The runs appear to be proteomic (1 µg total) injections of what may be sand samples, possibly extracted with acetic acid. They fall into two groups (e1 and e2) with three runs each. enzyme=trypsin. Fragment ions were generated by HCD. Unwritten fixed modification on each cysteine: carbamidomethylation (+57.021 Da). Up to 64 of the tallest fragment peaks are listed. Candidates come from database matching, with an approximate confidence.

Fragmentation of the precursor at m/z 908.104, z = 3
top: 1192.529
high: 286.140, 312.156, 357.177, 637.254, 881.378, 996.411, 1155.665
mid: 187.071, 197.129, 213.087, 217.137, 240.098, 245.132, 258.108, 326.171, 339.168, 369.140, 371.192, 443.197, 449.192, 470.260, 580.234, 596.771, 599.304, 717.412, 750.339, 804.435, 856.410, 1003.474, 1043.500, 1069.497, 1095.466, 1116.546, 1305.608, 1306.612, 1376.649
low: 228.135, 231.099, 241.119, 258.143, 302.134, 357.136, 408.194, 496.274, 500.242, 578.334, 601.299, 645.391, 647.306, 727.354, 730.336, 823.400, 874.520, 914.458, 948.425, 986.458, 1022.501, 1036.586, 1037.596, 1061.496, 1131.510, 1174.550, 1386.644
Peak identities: [(449.192, "y3"), (580.234, "y4"), (637.254, "y5"), (750.339, "y6"), (881.378, "y7"), (996.411, "y8"), (1095.466, "y9"), (1192.529, "y10"), (596.771, "y10^2+"), (1305.608, "y11"), (1376.649, "y12"), (187.071, "b2"), (286.140, "b3"), (357.177, "b4"), (470.260, "b5"), (599.304, "b6"), (856.410, "b8"), (1003.474, "b9"), (1174.550, "y20-18^2+"), (339.168, "b4-18"), (258.143, "a3"), (197.129, "PV internal"), (213.087, "TE-18 internal"), (217.137, "MI-28 internal"), (231.099, "TE internal"), (240.098, "EQ-18 internal"), (245.132, "MI internal"), (258.108, "EQ internal"), (302.134, "TEA internal"), (312.156, "PVD internal"), (371.192, "IEQ internal"), (443.197, "PVDM internal"), (1306.612, "y11 13C")]
First choice: DAVAIEQEFLTEALPVDMIGMNCR (0.99)
Chemical formula: C116H188N30O39S3
Matched intensity: 76%
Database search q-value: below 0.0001
Observed mass: 2721.290 Da
Order not shown by the fragments: D1-A2, Q7-E8, L10-E12, N22-R24